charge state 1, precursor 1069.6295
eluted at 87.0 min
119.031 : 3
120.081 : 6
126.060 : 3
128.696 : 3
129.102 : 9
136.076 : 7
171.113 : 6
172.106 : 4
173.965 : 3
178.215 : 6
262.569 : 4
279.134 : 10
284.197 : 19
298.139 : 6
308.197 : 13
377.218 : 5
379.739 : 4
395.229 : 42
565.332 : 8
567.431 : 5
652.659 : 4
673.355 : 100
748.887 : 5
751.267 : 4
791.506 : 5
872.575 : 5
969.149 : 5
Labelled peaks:
m/z 673.355: y(6)+
m/z 395.229: int. PPLS
m/z 284.197: b(3)+
m/z 308.197: int. LPP
m/z 279.134: y(2)+
m/z 136.076: Imm-Y
m/z 171.113: b(2)+
m/z 791.506: b(8)+
Sequence: AVILPPLSPY
Match confidence: 90%
Modified residues: none; Elemental formula: C53H84N10O13; Precursor mass error: +0.3 ppm; Share of listed intensity explained: 69%; Cleavages seen: 4 of 9; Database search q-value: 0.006; Protein match: NADH dehydrogenase [ubiquinone] 1 alpha subcomplex subunit 3 (NDUFA3, O95167); Taxon: Homo sapiens; Order not shown by the fragments: A1-V2, P5-S8, P9-Y10

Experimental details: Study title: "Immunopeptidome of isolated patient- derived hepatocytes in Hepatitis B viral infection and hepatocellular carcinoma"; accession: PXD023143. The sample was obtained from Homo sapiens. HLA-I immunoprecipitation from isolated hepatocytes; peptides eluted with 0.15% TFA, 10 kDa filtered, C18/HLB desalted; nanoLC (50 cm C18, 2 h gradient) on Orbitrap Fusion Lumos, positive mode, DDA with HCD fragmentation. Recorded for this sample: extract: HLA-I bound peptides (immunoprecipitation). Enzyme field: none; sample not digested. Instrument and fragmentation method: Orbitrap Fusion Lumos, HCD.